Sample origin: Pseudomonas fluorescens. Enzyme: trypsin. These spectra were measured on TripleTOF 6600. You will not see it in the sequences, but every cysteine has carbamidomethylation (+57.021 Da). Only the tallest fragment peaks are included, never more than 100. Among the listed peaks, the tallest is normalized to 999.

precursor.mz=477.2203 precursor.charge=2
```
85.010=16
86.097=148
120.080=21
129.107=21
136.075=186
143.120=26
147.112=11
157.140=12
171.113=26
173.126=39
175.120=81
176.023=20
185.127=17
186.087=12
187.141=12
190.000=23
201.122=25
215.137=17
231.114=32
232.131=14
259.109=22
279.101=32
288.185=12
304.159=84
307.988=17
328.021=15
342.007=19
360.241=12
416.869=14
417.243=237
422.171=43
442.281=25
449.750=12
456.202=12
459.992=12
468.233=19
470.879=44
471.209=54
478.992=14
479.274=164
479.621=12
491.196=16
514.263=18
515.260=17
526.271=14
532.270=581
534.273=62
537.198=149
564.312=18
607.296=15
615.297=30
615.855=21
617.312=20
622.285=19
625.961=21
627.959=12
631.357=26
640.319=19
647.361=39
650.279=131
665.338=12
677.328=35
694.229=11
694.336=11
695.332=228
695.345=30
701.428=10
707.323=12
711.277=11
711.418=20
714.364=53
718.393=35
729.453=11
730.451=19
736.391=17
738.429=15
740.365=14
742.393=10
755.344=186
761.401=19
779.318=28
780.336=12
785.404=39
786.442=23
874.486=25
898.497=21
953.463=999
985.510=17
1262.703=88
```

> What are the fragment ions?
175.12 = y1 +R | 304.16 = y2 +E | 417.24 = y3 +L | 532.27 = y4 +D | 695.33 = y5 +Y | 259.11 = b2 +(-17.03)-QF | 422.17 = b3 +Y | 537.20 = b4 +D | 650.28 = b5 +L | 779.32 = b6 +E | 514.26 = y4-H2O | 677.33 = y5-H2O | 231.11 = a2 | 622.29 = a5 | 86.10 = immonium L/I | 120.08 = immonium F | 136.08 = immonium Y

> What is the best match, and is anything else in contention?
1. (-17.03)-QFYDLER | 99%